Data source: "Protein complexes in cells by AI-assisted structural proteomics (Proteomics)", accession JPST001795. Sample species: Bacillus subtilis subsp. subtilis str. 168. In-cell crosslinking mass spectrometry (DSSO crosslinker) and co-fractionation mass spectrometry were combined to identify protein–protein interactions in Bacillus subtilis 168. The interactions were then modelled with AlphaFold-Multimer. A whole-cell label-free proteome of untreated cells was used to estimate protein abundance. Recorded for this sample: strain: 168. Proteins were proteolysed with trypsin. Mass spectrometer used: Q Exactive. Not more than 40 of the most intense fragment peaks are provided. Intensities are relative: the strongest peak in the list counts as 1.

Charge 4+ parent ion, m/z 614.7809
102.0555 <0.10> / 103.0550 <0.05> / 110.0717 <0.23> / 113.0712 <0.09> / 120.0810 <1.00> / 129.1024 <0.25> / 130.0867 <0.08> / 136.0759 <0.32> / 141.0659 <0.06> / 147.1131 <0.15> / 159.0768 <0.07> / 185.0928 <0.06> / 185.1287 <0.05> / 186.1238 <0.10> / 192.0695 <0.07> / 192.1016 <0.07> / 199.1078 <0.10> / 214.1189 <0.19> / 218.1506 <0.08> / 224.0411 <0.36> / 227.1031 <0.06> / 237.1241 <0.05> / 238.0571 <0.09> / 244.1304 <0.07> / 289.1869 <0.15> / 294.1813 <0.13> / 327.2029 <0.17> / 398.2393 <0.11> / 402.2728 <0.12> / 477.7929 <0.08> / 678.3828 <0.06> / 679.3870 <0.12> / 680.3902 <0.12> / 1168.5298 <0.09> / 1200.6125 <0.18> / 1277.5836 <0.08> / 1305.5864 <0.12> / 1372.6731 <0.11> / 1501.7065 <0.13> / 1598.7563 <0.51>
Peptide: YTEDTTFPEGDLRNEQEHFK
Probability correct: 90%
Mods: none; Formula: C107H154N28O39; Precursor error: +0.7 ppm; Explained intensity: 56%; Cleavages seen: 6 of 19; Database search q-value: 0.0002; From protein: Aldo-keto reductase IolS (iolS, P46336); Organism: Bacillus subtilis; Stretches of unproven order: Y1-F7, G10-D11, L12-H18
Labelled peaks:
102.0555 <0.10> imm(E) / 103.0550 <0.05> ? / 110.0717 <0.23> imm(H) / 113.0712 <0.09> ? / 120.0810 <1.00> imm(F) / 129.1024 <0.25> y1-H2O+ / 130.0867 <0.08> y1-NH3+ / 136.0759 <0.32> imm(Y) / 141.0659 <0.06> ? / 147.1131 <0.15> y1+ / 159.0768 <0.07> ? / 185.0928 <0.06> ? / 185.1287 <0.05> ? / 186.1238 <0.10> ? / 192.0695 <0.07> ? / 192.1016 <0.07> ? / 199.1078 <0.10> internal PE-CO / 214.1189 <0.19> ? / 218.1506 <0.08> ? / 224.0411 <0.36> ? / 227.1031 <0.06> internal PE / 237.1241 <0.05> a2+ / 238.0571 <0.09> ? / 244.1304 <0.07> ? / 289.1869 <0.15> ? / 294.1813 <0.13> y2+ / 327.2029 <0.17> ? / 398.2393 <0.11> ? / 402.2728 <0.12> ? / 477.7929 <0.08> ? / 678.3828 <0.06> ? / 679.3870 <0.12> ? / 680.3902 <0.12> ? / 1168.5298 <0.09> ? / 1200.6125 <0.18> y9+ / 1277.5836 <0.08> ? / 1305.5864 <0.12> ? / 1372.6731 <0.11> y11+ / 1501.7065 <0.13> y12+ / 1598.7563 <0.51> y13+